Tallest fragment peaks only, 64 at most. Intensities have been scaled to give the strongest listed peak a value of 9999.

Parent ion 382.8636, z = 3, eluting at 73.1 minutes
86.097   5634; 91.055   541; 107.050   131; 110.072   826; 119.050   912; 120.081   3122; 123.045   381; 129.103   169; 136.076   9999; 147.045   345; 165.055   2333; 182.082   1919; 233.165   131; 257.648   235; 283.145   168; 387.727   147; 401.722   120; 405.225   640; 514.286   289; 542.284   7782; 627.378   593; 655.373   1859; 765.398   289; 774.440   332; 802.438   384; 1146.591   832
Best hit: RTFHIFYY
Conf.: 0.99
Chemical formula: C58H75N13O12
Share of listed intensity explained: 84%
Bond coverage: 5 of 7
Fragment matches:
86.097   5634 <Imm-L/I>; 91.055   541 <?>; 107.050   131 <?>; 110.072   826 <Imm-H>; 119.050   912 <?>; 120.081   3122 <Imm-F>; 123.045   381 <?>; 129.103   169 <?>; 136.076   9999 <Imm-Y>; 147.045   345 <?>; 165.055   2333 <?>; 182.082   1919 <y1>; 233.165   131 <?>; 257.648   235 <?>; 283.145   168 <?>; 387.727   147 <?>; 401.722   120 <b6(2+)>; 405.225   640 <b3>; 514.286   289 <a4>; 542.284   7782 <b4>; 627.378   593 <a5>; 655.373   1859 <b5>; 765.398   289 <?>; 774.440   332 <a6>; 802.438   384 <b6>; 1146.591   832 <?>

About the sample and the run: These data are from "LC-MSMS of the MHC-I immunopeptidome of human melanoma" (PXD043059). Sample origin: Homo sapiens. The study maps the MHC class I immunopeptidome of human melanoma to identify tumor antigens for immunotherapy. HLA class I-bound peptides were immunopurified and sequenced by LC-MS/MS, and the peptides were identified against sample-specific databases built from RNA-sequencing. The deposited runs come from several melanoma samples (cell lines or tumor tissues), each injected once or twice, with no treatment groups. Experimental condition: extract: MHC class I immunoprecipitated peptides. Note that the peptides were measured with no protease digestion. Source instrument: orbitrap.